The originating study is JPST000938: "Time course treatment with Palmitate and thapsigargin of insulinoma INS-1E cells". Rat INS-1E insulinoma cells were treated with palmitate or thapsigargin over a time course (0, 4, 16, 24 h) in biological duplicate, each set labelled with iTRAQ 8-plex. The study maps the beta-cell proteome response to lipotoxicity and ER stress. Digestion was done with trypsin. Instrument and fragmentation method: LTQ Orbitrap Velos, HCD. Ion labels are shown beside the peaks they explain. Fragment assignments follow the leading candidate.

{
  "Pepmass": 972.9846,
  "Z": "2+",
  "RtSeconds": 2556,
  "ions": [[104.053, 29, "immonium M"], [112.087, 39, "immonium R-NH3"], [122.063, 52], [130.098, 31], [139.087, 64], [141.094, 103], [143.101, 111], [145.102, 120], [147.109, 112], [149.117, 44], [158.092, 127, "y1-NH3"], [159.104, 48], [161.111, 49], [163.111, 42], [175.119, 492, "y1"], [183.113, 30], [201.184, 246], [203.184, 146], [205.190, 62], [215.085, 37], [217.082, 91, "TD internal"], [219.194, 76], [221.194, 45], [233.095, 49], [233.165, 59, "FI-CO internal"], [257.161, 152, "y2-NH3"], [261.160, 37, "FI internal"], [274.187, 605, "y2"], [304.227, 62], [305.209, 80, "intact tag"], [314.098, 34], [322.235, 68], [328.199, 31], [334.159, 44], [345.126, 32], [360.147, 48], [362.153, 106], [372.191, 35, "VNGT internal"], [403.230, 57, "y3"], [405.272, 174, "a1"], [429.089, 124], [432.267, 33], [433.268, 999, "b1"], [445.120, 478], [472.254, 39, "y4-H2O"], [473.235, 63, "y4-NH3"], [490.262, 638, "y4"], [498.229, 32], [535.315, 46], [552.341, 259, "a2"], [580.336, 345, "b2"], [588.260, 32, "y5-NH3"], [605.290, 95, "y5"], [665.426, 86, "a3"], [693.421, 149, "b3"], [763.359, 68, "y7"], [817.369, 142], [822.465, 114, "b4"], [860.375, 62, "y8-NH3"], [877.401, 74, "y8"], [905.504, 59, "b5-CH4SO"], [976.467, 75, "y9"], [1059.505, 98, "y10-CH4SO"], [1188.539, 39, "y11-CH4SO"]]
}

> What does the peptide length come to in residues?
14 residues long.

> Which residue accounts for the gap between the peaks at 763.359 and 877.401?
Gap 114.042: asparagine (N), residue mass 114.043.

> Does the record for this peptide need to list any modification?
Yes. The peptide carries the following: an iTRAQ 8-plex tag on the N-terminus and oxidation on M5.

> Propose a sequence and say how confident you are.
[iTRAQ8plex]-QFIEM[Oxidation]VNGTDSEVR 99%